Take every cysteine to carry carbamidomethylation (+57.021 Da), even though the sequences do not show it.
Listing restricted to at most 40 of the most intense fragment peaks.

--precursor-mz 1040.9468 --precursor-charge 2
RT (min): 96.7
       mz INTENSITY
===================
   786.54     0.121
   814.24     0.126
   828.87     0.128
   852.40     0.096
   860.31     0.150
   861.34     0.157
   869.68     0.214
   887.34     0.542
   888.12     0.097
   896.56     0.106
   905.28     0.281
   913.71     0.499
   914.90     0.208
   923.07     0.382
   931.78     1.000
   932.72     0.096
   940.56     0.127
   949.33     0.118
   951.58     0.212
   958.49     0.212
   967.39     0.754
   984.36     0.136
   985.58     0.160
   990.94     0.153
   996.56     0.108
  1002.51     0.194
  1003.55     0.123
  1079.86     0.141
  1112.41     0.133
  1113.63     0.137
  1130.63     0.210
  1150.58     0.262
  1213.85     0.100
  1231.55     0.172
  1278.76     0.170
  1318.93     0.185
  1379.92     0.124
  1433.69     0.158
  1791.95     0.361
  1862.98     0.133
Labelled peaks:
951.58 → y9+
1150.58 → y11+
1278.76 → y13+
1379.92 → y14+
860.31 → b9+
931.78 → b10+
1002.51 → b11+
1130.63 → b12+
1231.55 → b13+
1318.93 → b14+
1433.69 → b15+
1791.95 → b18+
1862.98 → b19+
786.54 → b8-NH3+
913.71 → b10-H2O+
985.58 → b11-NH3+
1113.63 → b12-NH3+
914.90 → b10-H2O+ 13C
932.72 → b10+ 13C
1003.55 → b11+ 13C
Suggested sequence: GAGDWNTTGAAQTSDWTAAAE (0.99)
Mods: none
Elemental formula: C87H125N25O35
Precursor mass error: +1.0 ppm
Cleavages seen: 11 of 20
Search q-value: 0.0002
From protein: Small ribosomal subunit protein uS2A (rps001, Q9Y7L8)
Position in protein: 270-290
Organism: Schizosaccharomyces pombe
Measured neutral mass: 2079.879 Da
Stretches of unproven order: G1-T7, W16-A18, A20-E21

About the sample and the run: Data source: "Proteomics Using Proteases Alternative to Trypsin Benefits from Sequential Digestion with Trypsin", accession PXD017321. The biological source of the sample is Schizosaccharomyces pombe OY26. The sample: strain: oy26; material: whole cell lysate; extract: in-gel digest with GluC. Proteins were subjected to digestion with Glu-C. The mass spectrometer used was LTQ Orbitrap Elite, with CID as the fragmentation method. MS2 resolution: low (0.5 m/z tolerance).